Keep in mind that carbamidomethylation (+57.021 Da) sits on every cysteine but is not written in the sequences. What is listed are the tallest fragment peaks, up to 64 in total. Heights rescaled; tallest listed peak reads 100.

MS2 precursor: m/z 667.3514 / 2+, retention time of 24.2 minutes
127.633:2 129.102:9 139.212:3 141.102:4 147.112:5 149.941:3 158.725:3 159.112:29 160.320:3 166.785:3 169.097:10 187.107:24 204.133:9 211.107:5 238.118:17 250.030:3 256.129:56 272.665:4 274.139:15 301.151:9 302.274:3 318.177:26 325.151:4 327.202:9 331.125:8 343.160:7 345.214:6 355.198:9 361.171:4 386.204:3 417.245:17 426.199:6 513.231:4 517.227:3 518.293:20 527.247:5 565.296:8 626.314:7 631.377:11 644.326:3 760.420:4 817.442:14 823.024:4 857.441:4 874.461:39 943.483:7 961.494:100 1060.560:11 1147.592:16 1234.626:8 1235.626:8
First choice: VSSVSGGEITVNGK, 0.99
Mods: none | Elemental formula: C55H96N16O22 | Matched intensity: 81% | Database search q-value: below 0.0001 | Source protein: Putative auto-transporter adhesin head GIN domain-containing protein (Fjoh_1016, A5FL70) | Location: 134-147 | Species: Flavobacterium johnsoniae | Neutral mass: 1332.688 Da
Explained peaks:
y10: 961.494
b3-H2O: 256.129
y9: 874.461
a2: 159.112
y3: 318.177
b2: 187.107
y5: 518.293
y4: 417.245
y12: 1147.592
b3: 274.139
y8: 817.442
y6: 631.377
y11: 1060.560
b2-H2O: 169.097
y2: 204.133
y3-NH3: 301.151
y1-H2O: 129.102
b4-H2O: 355.198
y12-H2O^2+: 565.296
y13 isotope: 1235.626
int(SGGE): 331.125
y13: 1234.626
y10-H2O: 943.483
y1: 147.112
y7: 760.420
int(SSVS): 361.171
y9-NH3: 857.441

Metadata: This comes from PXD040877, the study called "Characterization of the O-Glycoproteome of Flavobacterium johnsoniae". Species of origin: Flavobacterium johnsoniae UW101. Experimental condition: strain: UW101; extract: SDS-PAGE gel bands, trypsin digest. The digest was prepared with trypsin. The peptides were measured on Orbitrap Fusion Lumos.